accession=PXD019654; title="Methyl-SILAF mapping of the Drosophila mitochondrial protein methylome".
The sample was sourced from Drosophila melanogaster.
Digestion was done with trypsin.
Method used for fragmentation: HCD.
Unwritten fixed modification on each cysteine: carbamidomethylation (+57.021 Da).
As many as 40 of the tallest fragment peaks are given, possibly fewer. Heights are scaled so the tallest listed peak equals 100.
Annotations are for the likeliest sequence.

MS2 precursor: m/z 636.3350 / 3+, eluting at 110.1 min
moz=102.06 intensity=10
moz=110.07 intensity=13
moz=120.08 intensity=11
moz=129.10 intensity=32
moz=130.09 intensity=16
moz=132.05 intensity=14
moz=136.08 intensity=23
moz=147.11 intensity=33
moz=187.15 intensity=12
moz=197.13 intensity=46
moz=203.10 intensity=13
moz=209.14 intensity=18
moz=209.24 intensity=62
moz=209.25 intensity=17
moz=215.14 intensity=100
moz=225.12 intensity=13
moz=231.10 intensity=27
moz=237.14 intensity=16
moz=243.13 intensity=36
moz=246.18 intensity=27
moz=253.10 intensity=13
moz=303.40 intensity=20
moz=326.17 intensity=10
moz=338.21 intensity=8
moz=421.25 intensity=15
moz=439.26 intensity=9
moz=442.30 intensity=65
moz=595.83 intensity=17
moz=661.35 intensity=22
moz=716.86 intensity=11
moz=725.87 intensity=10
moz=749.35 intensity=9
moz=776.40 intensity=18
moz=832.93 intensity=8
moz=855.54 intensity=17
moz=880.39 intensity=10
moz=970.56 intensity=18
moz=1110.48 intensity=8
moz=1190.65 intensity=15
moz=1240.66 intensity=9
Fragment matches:
147.11,y1
246.18,y2
442.30,y4
855.54,y8
970.56,y9
1190.65,y11
595.83,y11 2+
661.35,y12 2+
725.87,y13 2+
776.40,y14 2+
832.93,y15 2+
243.13,b2
129.10,y1-H2O
130.09,y1-NH3
716.86,y13-H2O 2+
225.12,b2-H2O
338.21,b3-H2O
439.26,b4-H2O
102.06,a1
215.14,a2
197.13,PV internal
203.10,TE-CO internal
231.10,TE internal
136.08,Imm-Y
Call: ELLTEMGYDGDKIPVVK
Estimated probability: 0.99
Modified residues: none | Elemental formula: C85H139N19O28S | Precursor error: +3.9 ppm | Matched intensity: 70% | Backbone bonds with an ion: 10 of 16 | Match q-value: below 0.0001 | Neutral mass: 1905.983 Da